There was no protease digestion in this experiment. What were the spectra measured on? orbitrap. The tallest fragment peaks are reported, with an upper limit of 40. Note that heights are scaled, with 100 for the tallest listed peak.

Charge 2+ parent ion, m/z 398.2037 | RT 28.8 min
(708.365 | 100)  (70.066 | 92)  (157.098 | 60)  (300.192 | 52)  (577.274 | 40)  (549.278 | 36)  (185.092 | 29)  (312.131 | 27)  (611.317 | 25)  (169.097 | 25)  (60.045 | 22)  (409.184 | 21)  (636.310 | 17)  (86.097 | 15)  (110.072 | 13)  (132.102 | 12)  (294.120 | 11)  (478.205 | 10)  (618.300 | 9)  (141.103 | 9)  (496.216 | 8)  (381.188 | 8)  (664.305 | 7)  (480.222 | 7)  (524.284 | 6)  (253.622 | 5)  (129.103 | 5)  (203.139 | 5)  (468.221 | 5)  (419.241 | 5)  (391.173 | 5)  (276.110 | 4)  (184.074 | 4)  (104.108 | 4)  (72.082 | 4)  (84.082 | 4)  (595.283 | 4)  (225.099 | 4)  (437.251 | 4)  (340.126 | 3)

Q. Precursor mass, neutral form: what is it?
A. By the relation M = (m/z − 1.00728) × 2, M is 794.393 Da.

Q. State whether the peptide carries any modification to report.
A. The answer is no.

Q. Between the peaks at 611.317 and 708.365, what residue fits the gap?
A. Delta = 97.048; match: proline (P) (residue mass 97.053).

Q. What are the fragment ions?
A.
132.102,y1 +L
203.139,y2 +A
300.192,y3 +P
437.251,y4 +H
524.284,y5 +S
611.317,y6 +S
708.365,y7 +P
185.092,b2 +SP
496.216,b5 +SSH
664.305,b7 +PA
419.241,y4-H2O
478.205,b5-H2O
60.045,a1
157.098,a2
468.221,a5
636.310,a7
141.103,internal PA-CO
169.097,internal PA
225.099,internal SH
294.120,internal SSH-H2O
312.131,internal SSH
409.184,internal PSSH
577.274,internal PSSHPA
70.066,imm(P)
86.097,imm(L/I)
110.072,imm(H)

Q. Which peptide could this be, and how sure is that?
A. SPSSHPAL
Confidence: 99%